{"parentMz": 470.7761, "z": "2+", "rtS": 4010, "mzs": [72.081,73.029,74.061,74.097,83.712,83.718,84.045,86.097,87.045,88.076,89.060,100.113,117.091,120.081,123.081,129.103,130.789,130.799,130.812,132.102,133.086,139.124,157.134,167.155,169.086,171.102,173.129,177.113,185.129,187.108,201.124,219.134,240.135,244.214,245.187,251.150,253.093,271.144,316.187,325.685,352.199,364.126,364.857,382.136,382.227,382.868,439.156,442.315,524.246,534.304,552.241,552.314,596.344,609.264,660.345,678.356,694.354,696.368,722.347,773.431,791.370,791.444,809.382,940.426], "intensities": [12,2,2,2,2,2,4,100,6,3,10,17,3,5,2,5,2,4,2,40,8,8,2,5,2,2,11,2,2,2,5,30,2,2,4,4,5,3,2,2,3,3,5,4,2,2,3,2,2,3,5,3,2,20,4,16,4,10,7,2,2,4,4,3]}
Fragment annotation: 132.102 (y1 +L) | 245.187 (y2 +L) | 251.150 (b2 +LH) | 352.199 (b3 +T) | 552.314 (b5 +TV) | 696.368 (b7 +GS) | 534.304 (b5-H2O) | 678.356 (b7-H2O) | 791.444 (b8-H2O) | 173.129 (internal-TV-CO) | 201.124 (internal-TV) | 72.081 (immonium V) | 74.061 (immonium T) | 86.097 (immonium L/I)
Assignment: LHTTVGSLL (0.99)
Modifications: none; Theoretical neutral mass: 939.5389 Da; Intensity explained: 49%; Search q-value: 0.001; Neutral mass: 939.538 Da; Order not shown by the fragments: L1-H2, T4-V5, G6-S7

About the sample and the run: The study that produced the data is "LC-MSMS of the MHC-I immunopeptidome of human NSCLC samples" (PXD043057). organism=Homo sapiens. Frozen tumor tissue homogenized in CHAPS lysis buffer; MHC I complexes immunoprecipitated with W6/32 antibody beads, acid-eluted, peptides desalted on C18 stage tips; label-free nanoLC-MS/MS (C18, positive mode) on Q Exactive HF or Orbitrap Exploris 480. Recorded for this sample: material: lung tumor tissue; clinical group: non-small cell lung carcinoma; extract: MHC class I immunoprecipitation (W6/32), eluted peptides. Data were acquired on peptides that had not been treated with a protease.